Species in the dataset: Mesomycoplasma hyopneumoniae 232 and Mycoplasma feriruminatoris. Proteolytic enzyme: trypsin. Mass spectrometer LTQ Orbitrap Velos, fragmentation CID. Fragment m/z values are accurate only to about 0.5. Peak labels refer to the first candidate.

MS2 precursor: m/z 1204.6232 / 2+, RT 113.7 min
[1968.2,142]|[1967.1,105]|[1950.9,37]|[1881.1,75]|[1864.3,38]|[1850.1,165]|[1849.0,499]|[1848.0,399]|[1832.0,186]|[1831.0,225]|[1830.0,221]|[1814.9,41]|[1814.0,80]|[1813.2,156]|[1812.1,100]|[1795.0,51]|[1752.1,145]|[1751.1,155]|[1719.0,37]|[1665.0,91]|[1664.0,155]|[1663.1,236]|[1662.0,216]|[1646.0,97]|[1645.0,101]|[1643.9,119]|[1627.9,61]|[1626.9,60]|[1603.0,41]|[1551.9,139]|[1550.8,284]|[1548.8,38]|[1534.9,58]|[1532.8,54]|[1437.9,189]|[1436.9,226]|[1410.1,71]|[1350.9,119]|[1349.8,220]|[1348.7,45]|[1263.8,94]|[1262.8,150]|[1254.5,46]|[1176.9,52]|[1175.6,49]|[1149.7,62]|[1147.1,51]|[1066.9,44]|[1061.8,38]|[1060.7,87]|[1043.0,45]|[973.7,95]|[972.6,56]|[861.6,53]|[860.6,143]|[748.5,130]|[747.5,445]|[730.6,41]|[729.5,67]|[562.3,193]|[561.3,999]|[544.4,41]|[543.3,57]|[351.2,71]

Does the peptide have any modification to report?
The answer is no.

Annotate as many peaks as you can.
y3 +FGK	351.2
y5 +PL	561.3
y6 +W	747.5
y7 +L	860.6
y8 +L	973.7
y9 +S	1060.7
y10 +D	1175.6
y11 +S	1262.8
y12 +S	1349.8
y13 +S	1436.9
y14 +N	1550.8
y15 +L	1664.0
y16 +S	1751.1
y18 +SE	1967.1
b9	972.6
b13	1348.7
b15 +SL	1548.8
b16 +L	1662.0
b17 +W	1848.0
y6-H2O	729.5
y14-H2O	1532.8
b16-H2O	1643.9
b17-H2O	1830.0
y5 iso1	562.3
y6-H2O iso1	730.6
y6 iso1	748.5
y7 iso1	861.6
y9 iso1	1061.8
y11 iso1	1263.8
y12 iso1	1350.9
y13 iso1	1437.9
y14 iso1	1551.9
b16-H2O iso1	1645.0
b16 iso1	1663.1
y15 iso1	1665.0
y16 iso1	1752.1
b17-H2O iso1	1831.0
b17 iso1	1849.0
y18 iso1	1968.2

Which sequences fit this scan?
LQSISESLNSSSDSLLWPLFGK [very strong]

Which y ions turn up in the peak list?
y3, y5, y6, y7, y8, y9, y10, y11, y12, y13, y14, y15, y16 and y18.

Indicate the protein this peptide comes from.
DUF31 domain-containing protein (mhp244, Q601F8, Mesomycoplasma hyopneumoniae), residues 482 to 503.